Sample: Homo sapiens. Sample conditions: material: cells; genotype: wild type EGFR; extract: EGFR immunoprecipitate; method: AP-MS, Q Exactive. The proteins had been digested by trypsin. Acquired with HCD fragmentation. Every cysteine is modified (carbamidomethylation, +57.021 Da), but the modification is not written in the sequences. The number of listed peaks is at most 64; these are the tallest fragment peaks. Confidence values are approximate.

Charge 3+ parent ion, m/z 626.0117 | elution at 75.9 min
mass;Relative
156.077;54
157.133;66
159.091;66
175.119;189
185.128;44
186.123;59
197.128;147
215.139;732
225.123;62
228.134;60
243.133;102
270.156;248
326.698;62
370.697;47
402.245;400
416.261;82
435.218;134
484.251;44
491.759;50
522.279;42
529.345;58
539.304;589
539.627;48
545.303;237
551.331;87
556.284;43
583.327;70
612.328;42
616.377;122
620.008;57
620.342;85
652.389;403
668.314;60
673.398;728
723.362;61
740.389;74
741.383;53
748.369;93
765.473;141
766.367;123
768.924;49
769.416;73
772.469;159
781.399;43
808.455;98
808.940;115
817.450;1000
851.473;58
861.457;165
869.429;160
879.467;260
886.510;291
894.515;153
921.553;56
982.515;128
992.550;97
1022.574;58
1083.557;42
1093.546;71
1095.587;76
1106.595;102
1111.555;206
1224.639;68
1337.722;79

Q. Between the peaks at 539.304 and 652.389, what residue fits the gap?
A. It works out to 113.085, which fits leucine or isoleucine (L/I) (residue mass 113.084).

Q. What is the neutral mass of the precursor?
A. Taking the proton mass 1.00728 off the m/z and then multiplying by 3 gives 1875.013 Da.

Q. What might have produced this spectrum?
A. ELPMRNLQEILHGAVR - very strong, 99%

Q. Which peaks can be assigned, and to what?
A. 175.119 y1; 402.245 y4; 539.304 y5; 270.156 y5^2+; 652.389 y6; 326.698 y6^2+; 765.473 y7; 894.515 y8; 1022.574 y9; 768.924 y13^2+; 817.450 y14^2+; 545.303 y14^3+; 243.133 b2; 982.515 b8; 491.759 b8^2+; 1111.555 b9; 556.284 b9^2+; 1224.639 b10; 1337.722 b11; 522.279 y5-NH3; 808.940 y14-NH3^2+; 225.123 b2-H2O; 723.362 b6-H2O; 1093.546 b9-H2O; 215.139 a2; 1083.557 a9; 620.008 parent-H2O^3+; 620.342 parent-NH3^3+; 228.134 NL internal; 612.328 PMRNL internal; 740.389 PMRNLQ internal